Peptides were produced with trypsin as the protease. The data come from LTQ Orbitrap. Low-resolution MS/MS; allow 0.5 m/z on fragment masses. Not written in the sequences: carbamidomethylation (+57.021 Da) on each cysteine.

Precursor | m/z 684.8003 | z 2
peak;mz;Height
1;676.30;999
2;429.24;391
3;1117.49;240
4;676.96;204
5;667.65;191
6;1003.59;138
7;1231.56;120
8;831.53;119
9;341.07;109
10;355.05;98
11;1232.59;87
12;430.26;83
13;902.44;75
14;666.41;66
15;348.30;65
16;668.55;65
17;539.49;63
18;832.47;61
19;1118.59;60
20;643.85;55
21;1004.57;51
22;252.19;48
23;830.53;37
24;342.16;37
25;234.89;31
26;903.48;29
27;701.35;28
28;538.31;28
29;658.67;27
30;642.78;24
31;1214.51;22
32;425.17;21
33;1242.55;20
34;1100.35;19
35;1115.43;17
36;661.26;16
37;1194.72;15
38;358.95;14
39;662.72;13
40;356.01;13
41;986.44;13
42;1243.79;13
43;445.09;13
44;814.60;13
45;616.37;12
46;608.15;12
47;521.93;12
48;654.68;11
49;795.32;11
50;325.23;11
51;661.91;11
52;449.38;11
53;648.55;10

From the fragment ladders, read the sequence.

The uncharged mass of the precursor at m/z 684.8003 (2+) is 1367.586 Da.

y series (read from the C-terminus; start 19.018, water plus a proton):
y? 425.17: +406.15 = a gap that this step does not resolve
y? 539.49: +114.32 = N
y? 831.53: +292.04 = a gap, perhaps E + Y
y? 902.44: +70.91 = A
y? 1003.59: +101.15 = T
y? 1117.49: +113.90 = N
y? 1231.56: +114.07 = N
Mass difference, last y ion to MH+: 137.03 = H

We read the b series from the N-terminus, starting from a proton (1.007):
b2 252.19: +251.18 = a gap, perhaps H + N
b? 538.31: +286.12 = a gap that this step does not resolve
b? 701.35: +163.04 = Y
b? 830.53: +129.18 = E

Result: HNNTAYEN{406.15}, incomplete where a mass is shown.

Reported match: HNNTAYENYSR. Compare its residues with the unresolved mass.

The gap of 406.15 is YSR, calculated 406.196.
The whole peptide comes to 1367.585 Da, against 1367.586 measured.

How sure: 99%
Fragment matches: b2 (252.19); b3-H2O (348.30); y3 (425.17); b5 (538.31); y4 (539.49); b6 (701.35); b7 (830.53); y6 (831.53); y6 isotope (832.47); y7 (902.44); y7 isotope (903.48); y8 (1003.59); y8 isotope (1004.57); y9 (1117.49); y9 isotope (1118.59); y10-NH3 (1214.51); y10 (1231.56); y10 isotope (1232.59)